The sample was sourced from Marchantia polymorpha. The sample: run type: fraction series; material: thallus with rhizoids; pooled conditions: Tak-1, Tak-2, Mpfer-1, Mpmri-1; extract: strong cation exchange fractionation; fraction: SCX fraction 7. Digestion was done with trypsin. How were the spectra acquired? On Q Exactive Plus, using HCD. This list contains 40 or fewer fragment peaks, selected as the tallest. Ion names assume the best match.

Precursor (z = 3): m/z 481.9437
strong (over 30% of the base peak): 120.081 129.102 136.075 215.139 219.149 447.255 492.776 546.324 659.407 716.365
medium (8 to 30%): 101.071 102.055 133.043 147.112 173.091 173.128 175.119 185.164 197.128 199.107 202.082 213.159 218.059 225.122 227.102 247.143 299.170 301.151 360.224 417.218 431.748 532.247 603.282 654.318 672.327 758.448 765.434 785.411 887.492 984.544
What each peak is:
- y1 +K, 147.112
- y3 +NV, 360.224
- y4 +S, 447.255
- y5 +V, 546.324
- y6 +L, 659.407
- b7, 672.327
- b8 +I, 785.411
- y1-H2O, 129.102
- b7-H2O, 654.318
- internal-KDG, 301.151
- Imm-Q, 101.071
Call: VKDGGQSILVSNVK (prob. 90%)
Modified residues: none | Formula: C62H110N18O21 | Calculated mass: 1442.8093 Da | Bonds covered: 6 of 13 | Measured neutral mass: 1442.809 Da | Residues the ladder does not order: V1-S7, N12-V13
Likely co-fragmented peptide: FVIADGQGR/2 at m/z 481.76, with y1 175.119, b2 247.143, y4 417.218, y5 532.247, y6 603.282, y7 716.365